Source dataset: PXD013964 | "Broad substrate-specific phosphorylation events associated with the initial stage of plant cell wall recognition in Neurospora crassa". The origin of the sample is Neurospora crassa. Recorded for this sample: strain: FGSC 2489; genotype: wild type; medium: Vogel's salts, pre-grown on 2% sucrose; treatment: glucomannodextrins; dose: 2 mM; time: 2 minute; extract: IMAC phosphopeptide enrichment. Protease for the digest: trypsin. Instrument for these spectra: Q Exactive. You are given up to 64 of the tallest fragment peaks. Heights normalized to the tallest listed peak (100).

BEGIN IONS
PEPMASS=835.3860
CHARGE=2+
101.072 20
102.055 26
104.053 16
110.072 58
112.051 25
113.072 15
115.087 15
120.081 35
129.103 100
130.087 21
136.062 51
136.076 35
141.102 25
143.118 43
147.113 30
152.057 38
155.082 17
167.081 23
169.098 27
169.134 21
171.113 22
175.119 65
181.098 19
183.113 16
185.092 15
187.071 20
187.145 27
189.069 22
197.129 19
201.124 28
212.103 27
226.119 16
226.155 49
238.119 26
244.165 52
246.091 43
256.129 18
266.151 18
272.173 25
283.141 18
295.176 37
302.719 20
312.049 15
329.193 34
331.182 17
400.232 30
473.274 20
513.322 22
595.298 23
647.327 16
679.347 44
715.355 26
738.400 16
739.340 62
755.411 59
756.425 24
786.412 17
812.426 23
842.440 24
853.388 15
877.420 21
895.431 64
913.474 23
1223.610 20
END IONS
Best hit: AAHS(ph)PMALQAPEGPGR
Match probability: 55%
Lower-ranked matches: GMGIGELASPGQT(ph)GSVK at M+1, probability 15%
Identified fragments (best match): 175.119 is y1; 110.072 is imm(H); 329.193 is y3; 102.055 is imm(E); 715.355 is y14-H3PO4++; 101.072 is imm(Q); 1223.610 is y12; 104.053 is imm(M); 115.087 is a2